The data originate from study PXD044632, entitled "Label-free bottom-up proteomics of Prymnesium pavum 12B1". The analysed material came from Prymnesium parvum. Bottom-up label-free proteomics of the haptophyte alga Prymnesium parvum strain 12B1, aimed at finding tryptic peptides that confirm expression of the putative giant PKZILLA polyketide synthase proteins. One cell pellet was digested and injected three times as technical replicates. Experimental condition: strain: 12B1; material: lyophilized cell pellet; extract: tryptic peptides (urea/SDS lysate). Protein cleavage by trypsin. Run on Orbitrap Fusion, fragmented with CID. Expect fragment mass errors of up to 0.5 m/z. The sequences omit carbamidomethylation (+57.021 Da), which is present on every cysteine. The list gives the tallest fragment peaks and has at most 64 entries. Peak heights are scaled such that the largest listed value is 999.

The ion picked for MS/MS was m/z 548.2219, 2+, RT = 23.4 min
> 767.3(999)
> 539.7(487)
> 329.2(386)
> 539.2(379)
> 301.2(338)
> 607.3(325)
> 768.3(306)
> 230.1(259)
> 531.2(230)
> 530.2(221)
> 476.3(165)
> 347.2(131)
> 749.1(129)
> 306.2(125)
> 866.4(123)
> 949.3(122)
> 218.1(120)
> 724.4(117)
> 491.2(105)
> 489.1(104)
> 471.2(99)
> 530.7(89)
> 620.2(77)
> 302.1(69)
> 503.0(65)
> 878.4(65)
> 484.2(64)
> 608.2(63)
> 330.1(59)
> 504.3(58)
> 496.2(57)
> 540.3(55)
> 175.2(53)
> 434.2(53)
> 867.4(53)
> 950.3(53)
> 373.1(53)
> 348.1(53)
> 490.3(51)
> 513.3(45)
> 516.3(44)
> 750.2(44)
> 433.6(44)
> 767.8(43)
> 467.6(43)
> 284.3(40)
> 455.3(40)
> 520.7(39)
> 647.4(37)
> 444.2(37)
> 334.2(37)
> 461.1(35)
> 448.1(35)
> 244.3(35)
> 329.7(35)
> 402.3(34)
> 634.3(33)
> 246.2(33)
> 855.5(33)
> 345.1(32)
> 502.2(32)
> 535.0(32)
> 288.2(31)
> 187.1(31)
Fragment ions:
- y2, 218.1
- b3, 230.1
- a4, 301.2
- b4, 329.2
- y3, 347.2
- b5-H2O, 471.2
- y4, 476.3
- b5, 489.1
- y8++, 491.2
- p-H2O++, 539.2
- y5, 607.3
- y5 isotope, 608.2
- b6, 620.2
- y6, 767.3
- y7, 866.4
- y7 isotope, 867.4
- b8, 878.4
- b9, 949.3
- b9 isotope, 950.3
Ranked matches:
#1 GGDVCMEEAK (prob. 99%)
Calculated monoisotopic mass: 1094.4372 Da
Cleavages seen: 8 of 9
Protein match: AB hydrolase-1 domain-containing protein (AB1Y20_005985, A0AB34J392)
Position in protein: 203-212
Measured neutral mass: 1094.429 Da
Residues the ladder does not order: none